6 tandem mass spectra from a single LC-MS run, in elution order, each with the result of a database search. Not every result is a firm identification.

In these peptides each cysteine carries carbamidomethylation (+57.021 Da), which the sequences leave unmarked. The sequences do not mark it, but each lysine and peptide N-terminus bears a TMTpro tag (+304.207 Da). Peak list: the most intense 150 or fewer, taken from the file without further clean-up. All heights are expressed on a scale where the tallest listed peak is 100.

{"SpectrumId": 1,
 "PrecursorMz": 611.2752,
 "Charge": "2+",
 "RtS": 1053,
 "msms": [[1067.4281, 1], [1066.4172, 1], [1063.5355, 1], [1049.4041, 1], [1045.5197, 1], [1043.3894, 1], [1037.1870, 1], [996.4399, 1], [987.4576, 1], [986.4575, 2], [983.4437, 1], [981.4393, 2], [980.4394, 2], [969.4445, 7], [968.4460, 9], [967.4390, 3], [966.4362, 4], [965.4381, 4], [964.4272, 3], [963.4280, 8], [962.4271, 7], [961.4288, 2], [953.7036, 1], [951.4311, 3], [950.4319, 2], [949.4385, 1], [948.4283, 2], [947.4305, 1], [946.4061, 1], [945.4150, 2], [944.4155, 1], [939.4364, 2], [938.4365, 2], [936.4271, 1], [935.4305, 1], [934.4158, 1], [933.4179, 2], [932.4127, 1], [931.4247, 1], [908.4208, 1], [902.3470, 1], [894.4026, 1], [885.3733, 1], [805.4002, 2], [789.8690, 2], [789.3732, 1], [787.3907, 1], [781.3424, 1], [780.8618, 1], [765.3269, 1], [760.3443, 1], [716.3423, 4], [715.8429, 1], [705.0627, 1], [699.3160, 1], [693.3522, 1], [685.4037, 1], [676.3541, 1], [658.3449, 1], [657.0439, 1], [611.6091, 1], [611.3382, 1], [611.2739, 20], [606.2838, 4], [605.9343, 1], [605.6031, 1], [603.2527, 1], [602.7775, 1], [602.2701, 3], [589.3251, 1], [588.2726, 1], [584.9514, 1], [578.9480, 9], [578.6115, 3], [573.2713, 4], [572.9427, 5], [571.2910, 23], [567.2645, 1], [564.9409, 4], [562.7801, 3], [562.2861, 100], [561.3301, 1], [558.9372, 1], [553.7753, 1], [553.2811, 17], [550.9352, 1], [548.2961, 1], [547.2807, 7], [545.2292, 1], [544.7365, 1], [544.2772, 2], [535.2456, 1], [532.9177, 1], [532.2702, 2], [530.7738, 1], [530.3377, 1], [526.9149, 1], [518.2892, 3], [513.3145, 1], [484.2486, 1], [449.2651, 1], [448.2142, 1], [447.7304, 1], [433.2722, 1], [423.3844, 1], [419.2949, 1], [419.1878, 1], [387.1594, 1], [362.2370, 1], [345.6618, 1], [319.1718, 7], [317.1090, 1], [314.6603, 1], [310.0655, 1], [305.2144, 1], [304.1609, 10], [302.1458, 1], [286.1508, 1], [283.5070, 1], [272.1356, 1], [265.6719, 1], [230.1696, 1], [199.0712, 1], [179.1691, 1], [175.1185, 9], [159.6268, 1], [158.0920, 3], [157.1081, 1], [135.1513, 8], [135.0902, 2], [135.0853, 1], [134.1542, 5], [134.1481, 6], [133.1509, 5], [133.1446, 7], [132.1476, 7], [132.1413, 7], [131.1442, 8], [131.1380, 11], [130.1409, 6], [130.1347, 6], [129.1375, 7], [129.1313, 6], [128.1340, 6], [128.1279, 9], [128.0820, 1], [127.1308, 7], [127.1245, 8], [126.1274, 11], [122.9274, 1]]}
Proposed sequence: GSS(+79.97)ASEGSR, probability 0.60; GS(+79.97)SASEGSR, probability 0.35
The peaks do not settle the modification site.
Protein match: Cadherin EGF LAG seven-pass G-type receptor 2 (CELSR2, Q9HCU4) | Residues: 2867-2875 | Protein's organism: Homo sapiens
Peaks accounted for under the best match: reporter at 126.1274; reporter at 127.1245; reporter at 127.1308; reporter at 128.1279; reporter at 128.1340; reporter at 129.1313; reporter at 129.1375; reporter at 130.1347; reporter at 130.1409; reporter at 131.1380; reporter at 131.1442; reporter at 132.1413; reporter at 132.1476; reporter at 133.1446; reporter at 133.1509; reporter at 134.1481; reporter at 134.1542; reporter at 135.1513; y1-H2O at 157.1081; y1-NH3 at 158.0920; y1 at 175.1185; y3-NH3 at 302.1458; cleaved tag at 305.2144; y3 at 319.1718; b1 at 362.2370; y4 at 448.2142; b2 at 449.2651; b3-H3PO4 at 518.2892; y5 at 535.2456; precursor-H3PO4^2 at 562.2861; a3 at 588.2726; b4-H3PO4 at 589.3251; precursor-H2O^2 at 602.2701; precursor-H2O^2 13C at 602.7775; y6 at 606.2838; precursor^2 at 611.2739; b5-H3PO4 at 676.3541; b6-H3PO4 at 805.4002; b6-H2O at 885.3733

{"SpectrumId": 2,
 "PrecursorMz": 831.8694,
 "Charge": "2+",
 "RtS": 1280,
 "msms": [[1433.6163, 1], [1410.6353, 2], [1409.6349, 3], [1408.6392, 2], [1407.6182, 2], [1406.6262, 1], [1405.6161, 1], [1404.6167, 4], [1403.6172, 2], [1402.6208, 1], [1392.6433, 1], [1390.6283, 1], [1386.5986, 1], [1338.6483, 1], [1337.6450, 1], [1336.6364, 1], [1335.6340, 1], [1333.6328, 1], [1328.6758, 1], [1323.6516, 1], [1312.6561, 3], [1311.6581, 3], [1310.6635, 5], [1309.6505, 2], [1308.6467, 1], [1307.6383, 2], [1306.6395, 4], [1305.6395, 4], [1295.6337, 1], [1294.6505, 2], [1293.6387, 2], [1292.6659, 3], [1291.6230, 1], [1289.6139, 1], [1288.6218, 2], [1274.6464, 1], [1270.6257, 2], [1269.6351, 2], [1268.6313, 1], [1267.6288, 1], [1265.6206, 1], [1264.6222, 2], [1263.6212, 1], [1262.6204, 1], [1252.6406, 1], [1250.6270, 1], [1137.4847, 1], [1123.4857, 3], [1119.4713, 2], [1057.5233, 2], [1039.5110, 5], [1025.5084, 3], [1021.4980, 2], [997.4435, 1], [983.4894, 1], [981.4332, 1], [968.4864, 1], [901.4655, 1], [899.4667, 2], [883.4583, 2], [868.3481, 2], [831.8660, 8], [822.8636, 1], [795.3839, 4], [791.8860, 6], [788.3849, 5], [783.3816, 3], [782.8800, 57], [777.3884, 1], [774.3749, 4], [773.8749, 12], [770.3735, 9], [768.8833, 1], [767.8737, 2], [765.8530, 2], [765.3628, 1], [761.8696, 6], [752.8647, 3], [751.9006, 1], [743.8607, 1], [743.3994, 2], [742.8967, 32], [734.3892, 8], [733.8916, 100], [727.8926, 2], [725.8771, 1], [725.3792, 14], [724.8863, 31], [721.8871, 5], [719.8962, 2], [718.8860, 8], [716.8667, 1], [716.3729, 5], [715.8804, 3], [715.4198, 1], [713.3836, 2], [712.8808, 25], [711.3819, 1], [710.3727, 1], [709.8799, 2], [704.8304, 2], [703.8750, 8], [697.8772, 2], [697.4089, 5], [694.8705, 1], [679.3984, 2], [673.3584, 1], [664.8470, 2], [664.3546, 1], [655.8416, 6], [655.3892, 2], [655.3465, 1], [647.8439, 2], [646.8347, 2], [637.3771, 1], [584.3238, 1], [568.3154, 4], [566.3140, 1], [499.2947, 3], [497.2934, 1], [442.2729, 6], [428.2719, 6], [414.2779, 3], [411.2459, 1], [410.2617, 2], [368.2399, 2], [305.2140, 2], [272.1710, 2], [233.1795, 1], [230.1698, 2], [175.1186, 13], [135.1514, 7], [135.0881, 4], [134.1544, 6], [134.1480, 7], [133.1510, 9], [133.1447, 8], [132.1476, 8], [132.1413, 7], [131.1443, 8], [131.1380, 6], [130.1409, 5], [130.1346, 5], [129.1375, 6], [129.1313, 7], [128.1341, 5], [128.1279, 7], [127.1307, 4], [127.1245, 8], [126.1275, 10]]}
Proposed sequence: HGS(+79.97)SDISS(+79.97)PRR, probability 0.95
Formula: C55[13C]7H106N20[15N]2O27P2 | Monoisotopic mass: 1661.7249 Da | Backbone bonds with an ion: 7 of 10 | Protein match: BUD13 homolog (BUD13, Q9BRD0) | Residues: 233-243 | Protein's organism: Homo sapiens
Peaks accounted for: reporter at 126.1275; reporter at 127.1245; reporter at 127.1307; reporter at 128.1279; reporter at 128.1341; reporter at 129.1313; reporter at 129.1375; reporter at 130.1346; reporter at 130.1409; reporter at 131.1380; reporter at 131.1443; reporter at 132.1413; reporter at 132.1476; reporter at 133.1447; reporter at 133.1510; reporter at 134.1480; reporter at 134.1544; reporter at 135.1514; y1 at 175.1186; cleaved tag at 305.2140; y3-H2O at 410.2617; y3-NH3 at 411.2459; a1 at 414.2779; y3 at 428.2719; b1 at 442.2729; y4-H3PO4 at 497.2934; b2 at 499.2947; b3-H3PO4 at 568.3154; y5-H3PO4 at 584.3238; b4-H3PO4 at 655.3465; y6-H3PO4 at 697.4089; b5-H3PO4 at 770.3735; precursor-H3PO4^2 at 782.8800; precursor-H3PO4^2 13C at 783.3816; y6 at 795.3839; precursor-H2O^2 at 822.8636; precursor^2 at 831.8660; b5 at 868.3481; b6-H3PO4 at 883.4583; y8-H3PO4 at 899.4667; b6 at 981.4332; y8 at 997.4435; y10-H3PO4 at 1123.4857; b8-H3PO4 at 1137.4847; b10-H3PO4 at 1390.6283

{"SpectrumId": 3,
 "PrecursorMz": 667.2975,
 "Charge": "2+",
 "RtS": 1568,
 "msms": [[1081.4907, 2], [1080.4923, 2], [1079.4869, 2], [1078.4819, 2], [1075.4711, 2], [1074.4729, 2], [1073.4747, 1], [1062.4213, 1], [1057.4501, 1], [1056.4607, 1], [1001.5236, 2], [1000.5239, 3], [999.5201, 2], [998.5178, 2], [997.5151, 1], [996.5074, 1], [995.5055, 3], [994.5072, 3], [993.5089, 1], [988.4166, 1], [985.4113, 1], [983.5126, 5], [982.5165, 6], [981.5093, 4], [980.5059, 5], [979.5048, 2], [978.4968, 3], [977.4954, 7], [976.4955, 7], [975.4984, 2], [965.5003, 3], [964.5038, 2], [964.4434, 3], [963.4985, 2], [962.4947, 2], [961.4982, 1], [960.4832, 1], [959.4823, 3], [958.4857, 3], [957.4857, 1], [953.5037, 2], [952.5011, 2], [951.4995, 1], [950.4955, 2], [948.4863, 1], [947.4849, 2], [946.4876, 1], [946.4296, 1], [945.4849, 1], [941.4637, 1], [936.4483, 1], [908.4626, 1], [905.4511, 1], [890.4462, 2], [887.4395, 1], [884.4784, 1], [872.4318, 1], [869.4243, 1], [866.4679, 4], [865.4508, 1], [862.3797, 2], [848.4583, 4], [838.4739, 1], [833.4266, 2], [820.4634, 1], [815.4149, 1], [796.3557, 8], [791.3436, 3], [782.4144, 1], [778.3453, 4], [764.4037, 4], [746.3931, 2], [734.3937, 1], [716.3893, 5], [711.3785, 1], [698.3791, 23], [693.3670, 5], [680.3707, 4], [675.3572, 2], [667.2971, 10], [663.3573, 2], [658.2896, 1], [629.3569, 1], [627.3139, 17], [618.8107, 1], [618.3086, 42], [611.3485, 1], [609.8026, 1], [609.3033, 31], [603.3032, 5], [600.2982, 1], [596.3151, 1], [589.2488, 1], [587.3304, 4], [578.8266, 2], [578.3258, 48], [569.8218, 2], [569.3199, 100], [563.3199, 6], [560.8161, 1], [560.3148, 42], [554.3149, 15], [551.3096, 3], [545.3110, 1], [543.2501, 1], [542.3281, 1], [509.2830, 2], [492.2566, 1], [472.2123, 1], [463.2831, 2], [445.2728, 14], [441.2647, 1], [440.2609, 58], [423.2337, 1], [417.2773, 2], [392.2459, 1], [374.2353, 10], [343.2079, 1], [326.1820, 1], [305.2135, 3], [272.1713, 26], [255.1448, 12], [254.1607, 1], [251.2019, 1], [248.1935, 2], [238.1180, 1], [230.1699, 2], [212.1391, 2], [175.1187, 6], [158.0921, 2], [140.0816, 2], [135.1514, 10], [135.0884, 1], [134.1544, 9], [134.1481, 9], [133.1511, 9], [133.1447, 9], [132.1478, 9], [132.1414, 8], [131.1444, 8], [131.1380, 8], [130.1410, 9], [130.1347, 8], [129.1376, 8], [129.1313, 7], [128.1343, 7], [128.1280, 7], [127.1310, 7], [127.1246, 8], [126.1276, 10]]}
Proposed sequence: S(+79.97)APSS(+79.97)PAPR, probability 0.95
Formula: C44[13C]7H87N13[15N]2O22P2 | Monoisotopic mass: 1332.5801 Da | Backbone bonds with an ion: 6 of 8 | Protein match: DENN domain-containing protein 4B (DENND4B, O75064) | Residues: 732-740 | Protein's organism: Homo sapiens
Peaks accounted for: reporter at 126.1276; reporter at 127.1246; reporter at 127.1310; reporter at 128.1280; reporter at 128.1343; reporter at 129.1313; reporter at 129.1376; reporter at 130.1347; reporter at 130.1410; reporter at 131.1380; reporter at 131.1444; reporter at 132.1414; reporter at 132.1478; reporter at 133.1447; reporter at 133.1511; reporter at 134.1481; reporter at 134.1544; reporter at 135.1514; y1-NH3 at 158.0921; y1 at 175.1187; y2-H2O at 254.1607; y2-NH3 at 255.1448; y2 at 272.1713; cleaved tag at 305.2135; y3-NH3 at 326.1820; y3 at 343.2079; y4-NH3 at 423.2337; y4 at 440.2609; y4 13C at 441.2647; b2-H3PO4 at 445.2728; b1 at 472.2123; y5-H3PO4 at 509.2830; b3-H3PO4 at 542.3281; b2 at 543.2501; y5-H2O at 589.2488; y6-H3PO4 at 596.3151; precursor-H3PO4^2 at 618.3086; precursor-H3PO4^2 13C at 618.8107; b4-H3PO4 at 629.3569; precursor-H2O^2 at 658.2896; precursor^2 at 667.2971; y7-H3PO4 at 693.3670; y8-H3PO4 at 764.4037; y7 at 791.3436; b5-H3PO4 at 796.3557; y8 at 862.3797; b7-H3PO4 at 964.4434; b7 at 1062.4213

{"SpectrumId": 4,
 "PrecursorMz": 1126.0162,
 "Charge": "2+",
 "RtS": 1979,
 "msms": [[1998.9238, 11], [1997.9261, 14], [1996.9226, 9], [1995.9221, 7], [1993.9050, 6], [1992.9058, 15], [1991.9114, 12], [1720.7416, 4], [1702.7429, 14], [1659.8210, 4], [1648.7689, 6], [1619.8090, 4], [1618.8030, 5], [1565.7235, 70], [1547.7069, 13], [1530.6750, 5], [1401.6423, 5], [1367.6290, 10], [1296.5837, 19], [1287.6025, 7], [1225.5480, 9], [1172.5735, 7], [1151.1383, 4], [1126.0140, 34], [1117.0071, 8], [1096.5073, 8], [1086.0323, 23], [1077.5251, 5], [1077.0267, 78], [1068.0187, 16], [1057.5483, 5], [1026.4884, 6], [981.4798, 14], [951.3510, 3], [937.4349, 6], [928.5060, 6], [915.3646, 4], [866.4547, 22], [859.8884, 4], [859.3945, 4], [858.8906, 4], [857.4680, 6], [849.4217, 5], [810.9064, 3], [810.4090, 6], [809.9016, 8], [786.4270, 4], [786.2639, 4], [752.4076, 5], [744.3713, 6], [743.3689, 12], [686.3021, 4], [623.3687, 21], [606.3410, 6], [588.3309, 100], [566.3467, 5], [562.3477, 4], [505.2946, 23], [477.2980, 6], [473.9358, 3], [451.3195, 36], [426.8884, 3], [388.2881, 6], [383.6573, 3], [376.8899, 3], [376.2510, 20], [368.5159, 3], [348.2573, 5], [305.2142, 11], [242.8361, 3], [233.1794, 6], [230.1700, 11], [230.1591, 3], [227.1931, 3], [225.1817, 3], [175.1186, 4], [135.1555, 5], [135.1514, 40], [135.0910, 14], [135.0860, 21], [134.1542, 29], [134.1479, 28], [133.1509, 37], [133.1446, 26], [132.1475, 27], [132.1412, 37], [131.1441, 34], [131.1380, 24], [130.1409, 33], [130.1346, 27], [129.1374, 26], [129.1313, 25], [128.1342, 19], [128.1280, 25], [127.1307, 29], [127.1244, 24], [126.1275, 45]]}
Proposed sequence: AET(+79.97)PTAAEDDNEGDK, probability 0.98
Formula: C77[13C]14H146N19[15N]4O40P | Monoisotopic mass: 2250.0186 Da | Backbone bonds with an ion: 13 of 14 | Protein match: Eukaryotic translation initiation factor 5B (EIF5B, O60841) | Residues: 299-313 | Protein's organism: Homo sapiens
Peaks accounted for: reporter at 126.1275; reporter at 127.1244; reporter at 127.1307; reporter at 128.1280; reporter at 128.1342; reporter at 129.1313; reporter at 129.1374; reporter at 130.1346; reporter at 130.1409; reporter at 131.1380; reporter at 131.1441; reporter at 132.1412; reporter at 132.1475; reporter at 133.1446; reporter at 133.1509; reporter at 134.1479; reporter at 134.1542; reporter at 135.1514; reporter at 135.1555; cleaved tag at 305.2142; a1 at 348.2573; b1 at 376.2510; y1 at 451.3195; a2 at 477.2980; b2 at 505.2946; y2 at 566.3467; b3-H3PO4 at 588.3309; y3-NH3 at 606.3410; y3 at 623.3687; b3 at 686.3021; y4 at 752.4076; b5-H3PO4 at 786.4270; y5-NH3 at 849.4217; b6-H3PO4 at 857.4680; y5 at 866.4547; b7-H3PO4 at 928.5060; b6-H2O at 937.4349; y6 at 981.4798; b7 at 1026.4884; b8-H3PO4 at 1057.5483; precursor-H3PO4^2 at 1077.0267; precursor-H3PO4^2 13C at 1077.5251; y7 at 1096.5073; precursor-H2O^2 at 1117.0071; precursor^2 at 1126.0140; b9-H3PO4 at 1172.5735; y8 at 1225.5480; b10-H3PO4 at 1287.6025; y9 at 1296.5837; y10 at 1367.6290; b11-H3PO4 at 1401.6423; b12-H3PO4 at 1530.6750; y12-H2O at 1547.7069; y12 at 1565.7235; y13-H3PO4 at 1648.7689; b14-H3PO4 at 1702.7429

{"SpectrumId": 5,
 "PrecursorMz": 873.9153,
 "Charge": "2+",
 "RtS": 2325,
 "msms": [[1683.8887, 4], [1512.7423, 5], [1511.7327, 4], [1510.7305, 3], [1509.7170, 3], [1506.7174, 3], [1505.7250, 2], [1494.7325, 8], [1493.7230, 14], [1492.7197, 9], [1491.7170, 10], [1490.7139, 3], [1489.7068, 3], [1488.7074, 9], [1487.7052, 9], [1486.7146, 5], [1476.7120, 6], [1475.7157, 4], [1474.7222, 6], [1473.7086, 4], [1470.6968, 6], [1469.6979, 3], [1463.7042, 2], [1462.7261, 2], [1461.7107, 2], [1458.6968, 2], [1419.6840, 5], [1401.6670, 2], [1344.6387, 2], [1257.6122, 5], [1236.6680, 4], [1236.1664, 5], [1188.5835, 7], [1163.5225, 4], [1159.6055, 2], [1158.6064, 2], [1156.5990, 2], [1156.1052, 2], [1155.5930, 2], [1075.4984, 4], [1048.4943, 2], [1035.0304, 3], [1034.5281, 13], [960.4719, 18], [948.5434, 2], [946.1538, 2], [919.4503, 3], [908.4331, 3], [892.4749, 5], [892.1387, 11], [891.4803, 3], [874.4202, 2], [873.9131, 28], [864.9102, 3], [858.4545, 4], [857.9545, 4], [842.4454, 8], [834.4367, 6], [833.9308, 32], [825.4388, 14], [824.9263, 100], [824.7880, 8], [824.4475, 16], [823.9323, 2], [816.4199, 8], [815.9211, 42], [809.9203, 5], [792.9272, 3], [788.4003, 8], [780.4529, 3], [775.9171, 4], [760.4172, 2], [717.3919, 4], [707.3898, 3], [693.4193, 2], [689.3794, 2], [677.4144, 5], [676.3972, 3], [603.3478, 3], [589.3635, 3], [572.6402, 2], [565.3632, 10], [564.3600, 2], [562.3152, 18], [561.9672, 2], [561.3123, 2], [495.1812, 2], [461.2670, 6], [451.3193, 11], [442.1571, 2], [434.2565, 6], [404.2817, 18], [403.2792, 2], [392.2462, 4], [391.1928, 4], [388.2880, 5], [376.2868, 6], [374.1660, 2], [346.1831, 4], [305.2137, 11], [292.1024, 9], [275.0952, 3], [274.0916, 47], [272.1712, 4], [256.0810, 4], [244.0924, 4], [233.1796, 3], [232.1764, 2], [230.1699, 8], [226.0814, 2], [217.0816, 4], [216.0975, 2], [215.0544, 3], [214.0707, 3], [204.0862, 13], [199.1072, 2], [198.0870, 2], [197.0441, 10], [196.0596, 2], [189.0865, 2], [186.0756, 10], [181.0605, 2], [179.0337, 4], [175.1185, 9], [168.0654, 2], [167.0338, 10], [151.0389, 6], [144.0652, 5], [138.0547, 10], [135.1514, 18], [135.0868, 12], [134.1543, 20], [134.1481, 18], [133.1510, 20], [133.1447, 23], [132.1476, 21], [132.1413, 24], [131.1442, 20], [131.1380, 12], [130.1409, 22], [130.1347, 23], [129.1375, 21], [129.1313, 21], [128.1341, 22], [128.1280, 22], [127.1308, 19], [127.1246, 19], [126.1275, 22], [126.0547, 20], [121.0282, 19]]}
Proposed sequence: SS(+79.97)IDNENLVSER, probability 0.98
Formula: C62[13C]7H117N18[15N]2O30P | Monoisotopic mass: 1745.8158 Da | Backbone bonds with an ion: 8 of 11 | Protein match: A-kinase anchor protein 9 (AKAP9, Q99996) | Residues: 1641-1652 | Protein's organism: Homo sapiens
Peaks accounted for: reporter at 126.1275; reporter at 127.1246; reporter at 127.1308; reporter at 128.1280; reporter at 128.1341; reporter at 129.1313; reporter at 129.1375; reporter at 130.1347; reporter at 130.1409; reporter at 131.1380; reporter at 131.1442; reporter at 132.1413; reporter at 132.1476; reporter at 133.1447; reporter at 133.1510; reporter at 134.1481; reporter at 134.1543; reporter at 135.1514; y1 at 175.1185; cleaved tag at 305.2137; y3-NH3 at 374.1660; y3 at 391.1928; b1 at 392.2462; b2-H3PO4 at 461.2670; y5 at 603.3478; b4-H3PO4 at 689.3794; y6 at 717.3919; precursor-H3PO4^2 at 824.9263; precursor-H2O^2 at 864.9102; precursor^2 at 873.9131; precursor^2 13C at 874.4202; y8 at 960.4719; y9 at 1075.4984; y10 at 1188.5835; y11-H3PO4 at 1257.6122; b11-H3PO4 at 1474.7222; b11-H3PO4 13C at 1475.7157; b11-H3PO4 13C2 at 1476.7120

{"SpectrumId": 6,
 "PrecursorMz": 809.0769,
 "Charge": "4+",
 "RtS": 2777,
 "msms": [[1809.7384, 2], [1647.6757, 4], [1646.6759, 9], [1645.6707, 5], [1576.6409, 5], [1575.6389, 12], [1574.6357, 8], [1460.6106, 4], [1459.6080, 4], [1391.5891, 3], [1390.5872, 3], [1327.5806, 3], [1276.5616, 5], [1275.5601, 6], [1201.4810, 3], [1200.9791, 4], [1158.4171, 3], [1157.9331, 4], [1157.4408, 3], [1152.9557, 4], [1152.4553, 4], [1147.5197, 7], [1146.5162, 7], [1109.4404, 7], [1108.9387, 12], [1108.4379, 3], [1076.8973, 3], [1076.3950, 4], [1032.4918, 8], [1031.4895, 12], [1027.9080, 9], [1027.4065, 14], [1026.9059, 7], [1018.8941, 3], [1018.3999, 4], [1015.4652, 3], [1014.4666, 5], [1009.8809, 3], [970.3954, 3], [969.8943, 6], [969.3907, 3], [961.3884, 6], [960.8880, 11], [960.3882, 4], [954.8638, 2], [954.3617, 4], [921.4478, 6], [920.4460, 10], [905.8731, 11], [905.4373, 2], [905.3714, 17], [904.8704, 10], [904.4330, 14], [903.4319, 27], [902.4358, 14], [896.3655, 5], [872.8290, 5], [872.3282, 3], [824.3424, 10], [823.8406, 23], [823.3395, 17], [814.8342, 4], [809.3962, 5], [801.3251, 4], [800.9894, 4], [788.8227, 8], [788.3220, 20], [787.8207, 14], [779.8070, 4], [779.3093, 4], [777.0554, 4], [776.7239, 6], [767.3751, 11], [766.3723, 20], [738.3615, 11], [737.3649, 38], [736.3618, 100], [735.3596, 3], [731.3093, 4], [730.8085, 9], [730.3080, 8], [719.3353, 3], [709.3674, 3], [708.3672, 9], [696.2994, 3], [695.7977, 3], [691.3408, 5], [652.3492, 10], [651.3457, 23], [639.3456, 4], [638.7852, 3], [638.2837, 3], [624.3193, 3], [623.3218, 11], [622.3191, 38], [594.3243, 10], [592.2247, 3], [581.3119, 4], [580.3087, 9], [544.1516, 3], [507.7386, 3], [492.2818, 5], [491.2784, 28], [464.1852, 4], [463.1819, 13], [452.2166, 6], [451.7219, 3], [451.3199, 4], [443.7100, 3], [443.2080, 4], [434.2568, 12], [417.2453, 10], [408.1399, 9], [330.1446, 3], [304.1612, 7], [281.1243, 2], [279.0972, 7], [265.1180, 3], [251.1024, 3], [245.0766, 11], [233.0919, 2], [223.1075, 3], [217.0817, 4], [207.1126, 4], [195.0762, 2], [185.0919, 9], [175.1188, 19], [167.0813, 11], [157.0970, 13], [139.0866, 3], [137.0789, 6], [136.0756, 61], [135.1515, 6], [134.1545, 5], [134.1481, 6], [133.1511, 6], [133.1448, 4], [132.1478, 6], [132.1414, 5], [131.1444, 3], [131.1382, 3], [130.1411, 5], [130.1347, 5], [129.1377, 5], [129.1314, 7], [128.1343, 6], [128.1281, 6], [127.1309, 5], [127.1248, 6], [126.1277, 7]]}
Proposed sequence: EGMNPSYDEYADS(+79.97)DEDQHDAYLER, probability 0.99
Formula: C126[13C]7H191N32[15N]2O56PS | Monoisotopic mass: 3232.2777 Da | Backbone bonds with an ion: 18 of 23 | Protein match: FACT complex subunit SSRP1 (SSRP1, Q08945) | Residues: 432-455 | Protein's organism: Homo sapiens
Peaks accounted for: reporter at 126.1277; reporter at 127.1248; reporter at 127.1309; reporter at 128.1281; reporter at 128.1343; reporter at 129.1314; reporter at 129.1377; reporter at 130.1347; reporter at 130.1411; reporter at 131.1382; reporter at 131.1444; reporter at 132.1414; reporter at 132.1478; reporter at 133.1448; reporter at 133.1511; reporter at 134.1481; reporter at 134.1545; reporter at 135.1515; imm. Y at 136.0756; imm. Y 13C at 137.0789; internal PS-CO at 157.0970; internal PS-H2O at 167.0813; y1 at 175.1188; internal PS at 185.0919; internal DE-CO at 217.0817; internal SY-CO at 223.1075; internal SY-H2O at 233.0919; internal DE at 245.0766; internal SY at 251.1024; internal YD at 279.0972; y2 at 304.1612; internal YDE at 408.1399; y3 at 417.2453; b1 at 434.2568; y7^2 at 452.2166; internal PSYD at 463.1819; internal PSYD 13C at 464.1852; b2 at 491.2784; b2 13C at 492.2818; y8-NH3^2 at 507.7386; y4 at 580.3087; y4 13C at 581.3119; internal PSYDE at 592.2247; a3 at 594.3243; b3 at 622.3191; b3 13C at 623.3218; b3 13C2 at 624.3193; y10^2 at 638.2837; y10^2 13C at 638.7852; y5 at 651.3457; y5 13C at 652.3492; y11^2 at 695.7977; y11^2 13C at 696.2994; a4 at 708.3672; a4 13C at 709.3674; b4-NH3 at 719.3353; y12-H3PO4^2 at 730.3080; y12-H3PO4^2 13C at 730.8085; y12-H3PO4^2 13C2 at 731.3093; b4 at 736.3618; b4 13C at 737.3649; b4 13C2 at 738.3615; y6 at 766.3723; y6 13C at 767.3751; y13-H3PO4^2 at 787.8207; y13-H3PO4^2 13C at 788.3220; y13-H3PO4^2 13C2 at 788.8227; y14-H3PO4^2 at 823.3395; y14-H3PO4^2 13C at 823.8406; y14-H3PO4^2 13C2 at 824.3424; y14^2 at 872.3282; y14^2 13C at 872.8290; b6-H2O at 902.4358; y7 at 903.4319; y7 13C at 904.4330; y15-H3PO4^2 at 904.8704; y15-H3PO4^2 13C at 905.3714; y7 13C2 at 905.4373; y15-H3PO4^2 13C2 at 905.8731; b6 at 920.4460; b6 13C at 921.4478; y16-H3PO4^2 at 969.3907; y16-H3PO4^2 13C at 969.8943; y16-H3PO4^2 13C2 at 970.3954; y8-NH3 at 1014.4666; y8-NH3 13C at 1015.4652; y17-H3PO4^2 at 1026.9059; y17-H3PO4^2 13C at 1027.4065; y17-H3PO4^2 13C2 at 1027.9080; y8 at 1031.4895; y8 13C at 1032.4918; y18-H3PO4^2 at 1108.4379; y9 at 1146.5162; y9 13C at 1147.5197; y10 at 1275.5601; y10 13C at 1276.5616; b9 at 1327.5806; y11 at 1390.5872; y11 13C at 1391.5891; y12-H3PO4 at 1459.6080; y12-H3PO4 13C at 1460.6106; y13-H3PO4 at 1574.6357; y13-H3PO4 13C at 1575.6389; y13-H3PO4 13C2 at 1576.6409; y14-H3PO4 at 1645.6707; y14-H3PO4 13C at 1646.6759; y14-H3PO4 13C2 at 1647.6757

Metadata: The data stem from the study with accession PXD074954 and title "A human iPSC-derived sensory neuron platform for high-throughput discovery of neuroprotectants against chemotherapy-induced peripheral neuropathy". The sample was sourced from Homo sapiens. Sample details: run type: fraction series; extract: Fe-NTA phosphopeptide enrichment; fraction: 17. Protein digestion was performed with trypsin. Instrument: Orbitrap Ascend (fragmentation by HCD).